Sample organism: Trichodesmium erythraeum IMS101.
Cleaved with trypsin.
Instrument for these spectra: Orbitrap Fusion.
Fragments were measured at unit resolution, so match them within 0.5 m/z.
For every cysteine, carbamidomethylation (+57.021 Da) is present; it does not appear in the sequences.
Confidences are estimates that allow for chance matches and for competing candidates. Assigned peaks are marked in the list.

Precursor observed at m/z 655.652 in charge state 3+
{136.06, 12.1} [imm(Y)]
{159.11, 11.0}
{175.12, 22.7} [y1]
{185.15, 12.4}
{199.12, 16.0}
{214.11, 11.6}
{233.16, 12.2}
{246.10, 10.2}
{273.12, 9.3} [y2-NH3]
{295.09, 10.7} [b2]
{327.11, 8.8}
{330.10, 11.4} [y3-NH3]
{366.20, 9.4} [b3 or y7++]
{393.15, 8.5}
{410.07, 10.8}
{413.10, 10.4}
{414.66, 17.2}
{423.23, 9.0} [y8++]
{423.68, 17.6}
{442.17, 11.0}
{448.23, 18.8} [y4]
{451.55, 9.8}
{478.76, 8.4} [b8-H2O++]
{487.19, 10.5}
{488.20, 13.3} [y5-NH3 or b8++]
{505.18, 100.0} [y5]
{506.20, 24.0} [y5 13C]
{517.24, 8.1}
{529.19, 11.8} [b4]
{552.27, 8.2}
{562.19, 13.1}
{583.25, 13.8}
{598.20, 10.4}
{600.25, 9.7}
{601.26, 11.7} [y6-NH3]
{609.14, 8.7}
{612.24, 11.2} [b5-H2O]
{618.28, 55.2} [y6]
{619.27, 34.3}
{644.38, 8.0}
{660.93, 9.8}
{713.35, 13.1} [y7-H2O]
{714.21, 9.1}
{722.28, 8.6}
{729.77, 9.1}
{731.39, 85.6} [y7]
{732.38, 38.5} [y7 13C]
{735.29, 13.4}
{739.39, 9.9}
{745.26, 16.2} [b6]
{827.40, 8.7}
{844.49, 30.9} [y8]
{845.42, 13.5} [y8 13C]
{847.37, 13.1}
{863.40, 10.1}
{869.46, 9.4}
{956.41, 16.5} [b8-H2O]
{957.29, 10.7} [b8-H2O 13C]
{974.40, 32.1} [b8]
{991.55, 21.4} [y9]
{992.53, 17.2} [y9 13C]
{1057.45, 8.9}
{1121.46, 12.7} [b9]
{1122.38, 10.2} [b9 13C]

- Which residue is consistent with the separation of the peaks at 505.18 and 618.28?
  They sit 113.10 apart, and that matches leucine or isoleucine (L/I) (residue mass 113.08).

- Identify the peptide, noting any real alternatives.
  FM(ox)AYTDTQFILLGTGDR
Estimated confidence: 0.99